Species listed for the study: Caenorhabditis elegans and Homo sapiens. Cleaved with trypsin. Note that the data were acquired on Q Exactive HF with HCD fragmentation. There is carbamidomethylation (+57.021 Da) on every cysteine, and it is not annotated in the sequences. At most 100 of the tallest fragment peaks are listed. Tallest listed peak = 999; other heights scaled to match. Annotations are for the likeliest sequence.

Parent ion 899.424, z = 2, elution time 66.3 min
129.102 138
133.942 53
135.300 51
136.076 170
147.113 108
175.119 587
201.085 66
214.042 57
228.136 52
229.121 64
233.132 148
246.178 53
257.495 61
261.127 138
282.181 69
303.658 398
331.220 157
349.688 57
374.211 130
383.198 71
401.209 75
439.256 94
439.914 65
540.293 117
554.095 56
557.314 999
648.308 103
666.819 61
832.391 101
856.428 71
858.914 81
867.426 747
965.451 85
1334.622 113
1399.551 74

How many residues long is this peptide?
Residues: 14.

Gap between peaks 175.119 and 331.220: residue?
Taking the difference yields 156.101, in agreement with arginine (R), residue mass 156.101.

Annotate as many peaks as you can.
y1 +R 175.12, y2 +R 331.22, y4 +PE 557.31, y7 +SPD 856.43, y10^2 +FYE 648.31, b2 +M[+15.9949]L 261.13, b3 +I 374.21, y4-NH3 540.29, b4-CH4SO 439.26, a2 233.13, precursor-CH4SO^2 867.43, immonium Y 136.08

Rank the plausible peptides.
1. M[+15.9949]LIEFYESPDPERR, probability 99%

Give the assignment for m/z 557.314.
At m/z 557.314: y4, corresponding to the last 4 residues (PERR), charge 1+.

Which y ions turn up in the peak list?
y1, y2, y4, y7 and y10.

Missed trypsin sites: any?
The missed-cleavage count is 1, with no cut after R13.